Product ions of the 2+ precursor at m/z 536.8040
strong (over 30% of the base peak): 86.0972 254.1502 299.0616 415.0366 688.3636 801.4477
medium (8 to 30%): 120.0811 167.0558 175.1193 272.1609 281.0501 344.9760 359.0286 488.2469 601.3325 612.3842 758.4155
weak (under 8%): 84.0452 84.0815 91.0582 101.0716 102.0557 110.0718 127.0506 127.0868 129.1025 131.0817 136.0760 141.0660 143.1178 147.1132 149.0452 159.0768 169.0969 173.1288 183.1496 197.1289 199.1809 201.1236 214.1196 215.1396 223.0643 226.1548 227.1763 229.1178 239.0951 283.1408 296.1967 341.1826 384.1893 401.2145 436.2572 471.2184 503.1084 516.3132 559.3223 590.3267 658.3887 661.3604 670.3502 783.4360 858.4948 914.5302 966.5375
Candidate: GTILSLSPER
How sure: 99%
Modifications: none; Precursor error: +1.0 ppm; Intensity explained: 52%; Taxon: Enterobacter cloacae; Neutral mass: 1071.593 Da
Fragment ions:
Imm-E-H2O 84.05
Imm-L/I 86.10
Imm-E 102.06
a2 131.08
b2-H2O 141.07
b2 159.08
int. LS-CO 173.13
y1 175.12
int. TI-H2O 197.13
int. IL-CO 199.18
int. LS 201.12
int. TI 215.14
int. IL 227.18
b3-H2O 254.15
b3 272.16
y3-NH3 384.19
y3 401.21
y4-NH3 471.22
y4 488.25
y5 601.33
y6-H2O 670.35
y6 688.36
y7-H2O 783.44
y7 801.45
y8 914.53

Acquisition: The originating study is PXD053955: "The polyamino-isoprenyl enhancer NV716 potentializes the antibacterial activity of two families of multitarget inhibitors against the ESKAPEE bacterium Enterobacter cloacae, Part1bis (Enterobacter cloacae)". In terms of species, the sample is from Enterobacter cloacae. Sample conditions: strain: ATCC 23355; material: cell lysate; extract: streptavidin enrichment of click-labelled proteins. Proteins were subjected to digestion with trypsin. Acquisition instrument: Q Exactive Plus. These are deconvoluted peaks, so an ion of higher charge, the precursor included, can appear at its 1+ m/z.